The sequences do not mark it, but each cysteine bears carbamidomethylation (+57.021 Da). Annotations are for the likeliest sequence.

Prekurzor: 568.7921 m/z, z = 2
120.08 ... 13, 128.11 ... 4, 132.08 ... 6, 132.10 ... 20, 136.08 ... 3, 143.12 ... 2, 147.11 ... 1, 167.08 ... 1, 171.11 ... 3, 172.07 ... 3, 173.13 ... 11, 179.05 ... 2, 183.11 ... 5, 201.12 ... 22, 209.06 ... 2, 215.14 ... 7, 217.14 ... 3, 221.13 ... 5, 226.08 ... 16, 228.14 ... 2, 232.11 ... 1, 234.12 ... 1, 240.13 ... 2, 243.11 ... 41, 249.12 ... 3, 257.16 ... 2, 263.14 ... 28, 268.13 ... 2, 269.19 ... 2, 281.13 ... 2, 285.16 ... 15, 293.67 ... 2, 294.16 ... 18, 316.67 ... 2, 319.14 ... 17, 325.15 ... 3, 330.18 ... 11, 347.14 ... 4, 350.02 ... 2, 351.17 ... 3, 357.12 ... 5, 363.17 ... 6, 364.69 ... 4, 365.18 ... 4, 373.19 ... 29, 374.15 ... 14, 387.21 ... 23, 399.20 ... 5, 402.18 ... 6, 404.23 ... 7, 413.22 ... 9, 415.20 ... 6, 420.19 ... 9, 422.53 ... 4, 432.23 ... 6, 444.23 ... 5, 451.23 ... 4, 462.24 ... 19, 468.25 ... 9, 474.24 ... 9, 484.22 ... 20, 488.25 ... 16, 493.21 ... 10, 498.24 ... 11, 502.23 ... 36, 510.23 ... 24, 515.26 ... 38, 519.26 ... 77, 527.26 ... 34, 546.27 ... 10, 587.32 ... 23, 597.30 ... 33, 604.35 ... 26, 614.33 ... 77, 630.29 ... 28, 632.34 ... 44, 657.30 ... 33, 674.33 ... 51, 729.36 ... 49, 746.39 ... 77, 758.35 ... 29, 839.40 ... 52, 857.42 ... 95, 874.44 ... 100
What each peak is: 132.10 -> y(1) +I | 263.14 -> y(2) +M | 201.12 -> b(2) +VT | 462.24 -> b(4) +FN | 519.26 -> b(5) +G | 632.34 -> b(6) +L | 746.39 -> b(7) +N | 874.44 -> b(8) +Q | 373.19 -> y(3)-18 | 183.11 -> b(2)-18 | 330.18 -> b(3)-18 | 444.23 -> b(4)-18 | 502.23 -> b(5)-17 | 614.33 -> b(6)-18 | 729.36 -> b(7)-17 | 857.42 -> b(8)-17 | 173.13 -> a(2) | 604.35 -> a(6) | 143.12 -> int(GL-28) | 171.11 -> int(GL) | 172.07 -> int(NG) | 221.13 -> int(TF-28) | 228.14 -> int(LN) | 243.11 -> int(NQ) | 249.12 -> int(TF) | 285.16 -> int(NGL) | 319.14 -> int(FNG) | 363.17 -> int(TFN) | 374.15 -> int(NQM) | 399.20 -> int(NGLN) | 413.22 -> int(GLNQ) | 420.19 -> int(TFNG) | 432.23 -> int(FNGL) | 120.08 -> imm F
First choice: VTFNGLNQMI
Chance of being right: 0.99
PTMs: none
Elemental formula: C50H81N13O15S
Calculated monoisotopic mass: 1135.5696 Da
Share of listed intensity explained: 60%
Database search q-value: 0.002
Protein match: Decorin (DCN, P07585)
Species: Homo sapiens
Observed mass: 1135.570 Da
Residues the ladder does not order: V1-T2, F3-N4

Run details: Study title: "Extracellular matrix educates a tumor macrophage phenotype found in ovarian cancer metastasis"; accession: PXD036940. The sample was taken from Homo sapiens. Experimental condition: clinical group: ovarian cancer metastasis; extract: ECM enrichment, urea solubilization, trypsin digest. Proteolysis: trypsin. The instrument in this experiment was Q Exactive.